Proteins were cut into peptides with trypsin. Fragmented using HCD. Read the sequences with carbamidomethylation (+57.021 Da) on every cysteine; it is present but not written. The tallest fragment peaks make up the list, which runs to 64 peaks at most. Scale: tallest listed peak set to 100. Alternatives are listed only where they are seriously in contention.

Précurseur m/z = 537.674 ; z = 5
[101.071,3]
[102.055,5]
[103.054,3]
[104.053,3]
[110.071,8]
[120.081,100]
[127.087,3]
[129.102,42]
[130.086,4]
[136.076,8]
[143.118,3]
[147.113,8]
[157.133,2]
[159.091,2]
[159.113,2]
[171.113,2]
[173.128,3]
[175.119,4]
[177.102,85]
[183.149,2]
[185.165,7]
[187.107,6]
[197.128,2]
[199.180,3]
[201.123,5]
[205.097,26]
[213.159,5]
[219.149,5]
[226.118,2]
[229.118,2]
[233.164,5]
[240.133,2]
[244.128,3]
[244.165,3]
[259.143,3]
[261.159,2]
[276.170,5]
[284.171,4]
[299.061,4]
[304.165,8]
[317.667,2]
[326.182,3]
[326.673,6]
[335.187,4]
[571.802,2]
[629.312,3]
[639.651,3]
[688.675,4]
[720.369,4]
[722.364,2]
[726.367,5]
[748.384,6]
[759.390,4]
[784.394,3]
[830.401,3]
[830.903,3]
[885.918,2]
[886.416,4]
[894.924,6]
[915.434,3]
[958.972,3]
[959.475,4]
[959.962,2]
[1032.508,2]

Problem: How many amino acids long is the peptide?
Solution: Residue count: 23.

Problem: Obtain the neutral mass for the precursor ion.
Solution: Using (m/z − 1.00728) × 5, the mass is 2683.334 Da.

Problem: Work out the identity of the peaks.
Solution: 147.113 = y1 +K; 284.171 = y2 +H; 335.187 = y5++ +QKE; 784.394 = y6 +D; 915.434 = y7 +M; 571.802 = y9++ +KV; 629.312 = y10++ +D; 722.364 = y12++ +SV; 830.401 = y14++ +SE; 894.924 = y15++ +E; 958.972 = y16++ +K; 639.651 = y16+++; 1032.508 = y17++ +F; 688.675 = y17+++; 726.367 = y18+++ +L; 759.390 = y19+++ +V; 205.097 = b2 +GF; 129.102 = y1-H2O; 130.086 = y1-NH3; 326.182 = y5-H2O++; 326.673 = y5-NH3++; 885.918 = y15-H2O++; 886.416 = y15-NH3++; 177.102 = a2; 159.113 = internal SV-CO; 185.165 = internal VL-CO; 187.107 = internal SV; 213.159 = internal VL; 233.164 = internal LF-CO; 244.128 = internal DK; 261.159 = internal LF; 276.170 = internal FK; 304.165 = internal GFV; 101.071 = imm(Q); 102.055 = imm(E); 104.053 = imm(M); 110.071 = imm(H); 120.081 = imm(F); 830.903 = y14++ isotope; 959.475 = y16++ isotope

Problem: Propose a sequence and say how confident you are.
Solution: GFGFVLFKESESVDKVMDQKEHK (confidence 99%)

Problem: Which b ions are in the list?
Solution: b2.

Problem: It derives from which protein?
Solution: Heterogeneous nuclear ribonucleoprotein D0 (HNRNPD, Q14103), residues 139 to 161.